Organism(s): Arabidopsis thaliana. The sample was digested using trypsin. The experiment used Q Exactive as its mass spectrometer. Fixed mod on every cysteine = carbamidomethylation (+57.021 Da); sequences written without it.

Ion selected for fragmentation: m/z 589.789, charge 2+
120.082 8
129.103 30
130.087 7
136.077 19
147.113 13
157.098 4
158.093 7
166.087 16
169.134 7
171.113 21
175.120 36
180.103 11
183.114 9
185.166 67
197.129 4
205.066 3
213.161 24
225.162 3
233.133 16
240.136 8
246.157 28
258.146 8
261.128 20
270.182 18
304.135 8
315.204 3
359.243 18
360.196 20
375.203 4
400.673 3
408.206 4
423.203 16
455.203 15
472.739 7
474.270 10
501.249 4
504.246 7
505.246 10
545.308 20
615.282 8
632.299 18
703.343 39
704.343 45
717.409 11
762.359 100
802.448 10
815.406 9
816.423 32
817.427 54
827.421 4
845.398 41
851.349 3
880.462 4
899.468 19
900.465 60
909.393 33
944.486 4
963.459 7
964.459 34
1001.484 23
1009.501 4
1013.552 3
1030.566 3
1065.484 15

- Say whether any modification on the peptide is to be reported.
  Yes. On the peptide: oxidation on M4.

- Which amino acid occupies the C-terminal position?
  Arginine (R)

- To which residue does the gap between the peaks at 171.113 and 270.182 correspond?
  Delta = 99.069; match: valine (V) (residue mass 99.068).

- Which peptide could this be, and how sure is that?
  IGVM[Oxidation]GCADIAR (almost certain, 99%)

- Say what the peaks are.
  y1 at 175.12, y2 at 246.16, y3 at 359.24, y4 at 474.27, y5 at 545.31, y7 at 762.36, y8 at 909.39, y8 2+ at 455.20, y10 at 1065.48, b2 at 171.11, b3 at 270.18, y1-NH3 at 158.09, y8-CH4SO at 845.40, y8-CH4SO 2+ at 423.20, y10-CH4SO at 1001.48, int. GVM[Oxidation] at 304.14

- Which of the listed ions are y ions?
  y1, y2, y3, y4, y5, y7, y8 and y10.

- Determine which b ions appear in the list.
  b2 and b3.